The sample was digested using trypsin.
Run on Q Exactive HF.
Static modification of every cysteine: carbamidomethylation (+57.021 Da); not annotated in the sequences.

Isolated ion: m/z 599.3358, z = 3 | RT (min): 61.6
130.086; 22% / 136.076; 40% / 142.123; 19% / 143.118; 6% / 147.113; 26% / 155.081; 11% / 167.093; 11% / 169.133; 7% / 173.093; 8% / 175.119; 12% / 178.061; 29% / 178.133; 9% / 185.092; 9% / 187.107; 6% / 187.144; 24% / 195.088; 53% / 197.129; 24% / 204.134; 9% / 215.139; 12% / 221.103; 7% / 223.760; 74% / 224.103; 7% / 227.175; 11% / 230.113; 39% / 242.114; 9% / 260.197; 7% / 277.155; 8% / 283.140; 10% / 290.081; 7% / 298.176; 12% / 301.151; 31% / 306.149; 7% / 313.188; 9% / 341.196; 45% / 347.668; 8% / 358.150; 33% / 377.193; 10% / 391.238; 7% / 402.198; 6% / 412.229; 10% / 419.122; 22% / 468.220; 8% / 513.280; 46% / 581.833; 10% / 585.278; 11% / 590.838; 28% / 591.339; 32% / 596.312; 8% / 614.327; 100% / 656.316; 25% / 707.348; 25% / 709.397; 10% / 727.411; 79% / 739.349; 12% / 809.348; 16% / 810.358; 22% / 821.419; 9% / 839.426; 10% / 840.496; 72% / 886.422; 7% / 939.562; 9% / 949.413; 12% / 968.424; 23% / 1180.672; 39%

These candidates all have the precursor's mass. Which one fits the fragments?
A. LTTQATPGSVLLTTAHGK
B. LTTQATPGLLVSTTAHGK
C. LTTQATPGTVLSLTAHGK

Pick A, LTTQATPGSVLLTTAHGK. How many b and y ions does each candidate match? 12 for A, 9 for B and 8 for C.

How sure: very strong, 99%
Fragment matches: 147.113 y1+; 204.134 y2+; 341.196 y3+; 412.229 y4+; 513.280 y5+; 614.327 y6+; 727.411 y7+; 840.496 y8+; 939.562 y9+; 1180.672 y12+; 590.838 y12++; 215.139 b2+; 130.086 y1-NH3+; 187.107 y2-NH3+; 596.312 y6-H2O+; 709.397 y7-H2O+; 581.833 y12-H2O++; 197.129 b2-H2O+; 298.176 b3-H2O+; 839.426 b9-H2O+; 187.144 a2+; 155.081 int. PG; 173.093 int. AT; 224.103 int. PGS-H2O; 227.175 int. LL; 230.113 int. TQ; 242.114 int. PGS; 283.140 int. TQA-H2O; 301.151 int. TQA; 402.198 int. TTQA; 591.339 y12++ iso1
Looks chimeric with: GHYLNATAGTCEEMIK (3+), giving 195.088 b2+; 260.197 y2+; 358.150 b3+; 391.238 y3+; 585.278 b5+; 656.316 b6+